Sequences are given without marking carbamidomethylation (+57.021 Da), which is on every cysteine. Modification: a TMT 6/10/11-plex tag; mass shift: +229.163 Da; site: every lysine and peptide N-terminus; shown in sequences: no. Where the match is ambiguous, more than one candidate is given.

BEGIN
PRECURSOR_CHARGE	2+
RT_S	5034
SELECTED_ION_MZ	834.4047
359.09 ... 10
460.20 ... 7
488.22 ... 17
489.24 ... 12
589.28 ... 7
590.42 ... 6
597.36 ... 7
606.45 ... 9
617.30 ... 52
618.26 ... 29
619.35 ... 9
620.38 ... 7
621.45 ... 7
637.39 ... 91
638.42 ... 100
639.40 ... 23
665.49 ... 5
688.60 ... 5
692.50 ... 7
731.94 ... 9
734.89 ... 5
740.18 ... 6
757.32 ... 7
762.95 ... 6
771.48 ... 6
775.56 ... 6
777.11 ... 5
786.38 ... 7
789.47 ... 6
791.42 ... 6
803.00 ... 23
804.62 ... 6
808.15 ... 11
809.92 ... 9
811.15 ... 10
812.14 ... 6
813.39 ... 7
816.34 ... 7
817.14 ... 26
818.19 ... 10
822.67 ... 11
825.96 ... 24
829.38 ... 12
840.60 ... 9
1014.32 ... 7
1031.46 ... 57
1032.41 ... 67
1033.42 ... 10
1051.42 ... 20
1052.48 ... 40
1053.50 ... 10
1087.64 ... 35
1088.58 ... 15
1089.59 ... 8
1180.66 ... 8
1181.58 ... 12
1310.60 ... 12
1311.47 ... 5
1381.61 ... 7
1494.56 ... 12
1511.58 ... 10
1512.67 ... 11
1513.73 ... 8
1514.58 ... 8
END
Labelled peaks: y5 637.39, b7 1031.46, b3 617.30, y9 1051.42, b2 488.22, b5 829.38, b1 359.09, y10 1180.66, a2 460.20, a3 589.28
Sequences that fit:
1) EEEPDSDYSVIR | 0.90
Modifications: only the fixed ones
Elemental formula: C68[13C]4H111N16[15N]O28
Calculated monoisotopic mass: 1666.7889 Da
Error: +3.6 ppm
Explained intensity: 28%
Bonds covered: 5 of 11
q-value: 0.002
Source protein: CMRF35-like molecule 8 (CD300A, Q9UGN4)
Protein's organism: Homo sapiens

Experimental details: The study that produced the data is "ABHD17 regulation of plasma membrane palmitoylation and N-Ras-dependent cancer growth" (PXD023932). The sample derives from Homo sapiens. Recorded for this sample: strain: OCI-AML3; material: cells. Proteins were proteolysed with trypsin. The method of fragmentation was CID. MS2 resolution: low (0.5 m/z tolerance).